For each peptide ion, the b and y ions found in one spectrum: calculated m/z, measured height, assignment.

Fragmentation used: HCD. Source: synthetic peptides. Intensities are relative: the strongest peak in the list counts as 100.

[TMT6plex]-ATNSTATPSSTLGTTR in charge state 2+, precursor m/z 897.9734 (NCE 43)
175.1190|87 y_1
276.1666|17 y_2
301.2073|100 b_1
402.2550|41 b_2
434.2358|17 y_4
516.2979|40 b_3
547.3198|18 y_5
603.3300|37 b_4
648.3675|8 y_6
704.3776|56 b_5
775.4147|69 b_6
876.4624|72 b_7
919.4843|50 y_9
1020.5320|18 y_10
1091.5691|14 y_11
1192.6168|8 y_12
1248.6270|9 b_11
1279.6488|15 y_13
1393.6918|8 y_14
1494.7395|10 y_15
1620.8278|6 b_15

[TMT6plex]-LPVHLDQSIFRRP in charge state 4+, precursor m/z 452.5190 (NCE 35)
116.0706|4 y_1
272.1717|5 y_2
338.7208|19 b_4^2
343.2543|100 b_1
344.7163|2 y_5^2
388.2323|2 y_6^2
395.2628|2 b_5^2
423.5668|33 y_10^3
440.3070|21 b_2
452.2616|74 y_7^2
452.7763|79 b_6^2
488.9405|3 y_12^3
509.7751|51 y_8^2
516.8056|5 b_7^2
539.3754|100 b_3
560.3217|5 b_8^2
566.3171|99 y_9^2
634.8466|39 y_10^2
676.4344|5 b_4
684.3807|6 y_11^2
732.9072|3 y_12^2
903.5159|2 y_7
1018.5428|1 y_8

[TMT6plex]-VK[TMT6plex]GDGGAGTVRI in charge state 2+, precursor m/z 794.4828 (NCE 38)
288.2030|4 y_2
329.2386|17 b_1
387.2714|3 y_3
486.7976|2 b_6^2
522.3161|4 b_7^2
545.3406|3 y_5
550.8268|9 b_8^2
601.3507|24 b_9^2
616.3777|2 y_6
630.3671|7 y_11^2
650.8849|14 b_10^2
673.3992|2 y_7
686.4965|10 b_2
728.9354|24 b_11^2
730.4206|100 y_8
743.5180|2 b_3
845.4476|3 y_9
858.5449|60 b_4
902.4690|9 y_10
915.5664|2 b_5
972.5878|2 b_6
1043.6250|3 b_7
1100.6465|3 b_8
1201.6941|4 b_9
1259.7269|8 y_11
1300.7626|4 b_10

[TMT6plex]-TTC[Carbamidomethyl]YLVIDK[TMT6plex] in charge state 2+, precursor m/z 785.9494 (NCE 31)
331.2179|20 b_1
376.2757|100 y_1
432.2656|11 b_2
490.3049|1 y_6^2
491.3027|24 y_2
592.2962|15 b_3
604.3867|33 y_3
703.4551|27 y_4
755.3596|22 b_4
816.5392|18 y_5
868.4436|31 b_5
967.5120|39 b_6
979.6025|11 y_6
1080.5961|21 b_7
1139.6332|10 y_7
1195.6230|62 b_8
1240.6809|18 y_8

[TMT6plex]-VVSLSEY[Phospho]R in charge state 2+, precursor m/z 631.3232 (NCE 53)
175.1190|98 y_1
329.2386|100 b_1
418.1486|65 y_2
428.3070|55 b_2
515.3391|70 b_3
547.1912|4 y_3
628.4232|13 b_4
634.2232|7 y_4
715.4551|7 b_5
747.3073|3 y_5
834.3394|4 y_6
933.4077|2 y_7

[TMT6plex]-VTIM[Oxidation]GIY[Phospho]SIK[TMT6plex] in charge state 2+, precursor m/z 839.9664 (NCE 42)
329.2386|80 b_1
376.2757|100 y_1
430.2863|80 b_2
489.3598|29 y_2
543.3704|38 b_3
576.3918|25 y_3
690.4058|3 b_4
747.4272|4 b_5
819.4215|18 y_4
860.5113|2 b_6
932.5056|5 y_5
989.5270|16 y_6
1103.5409|4 b_7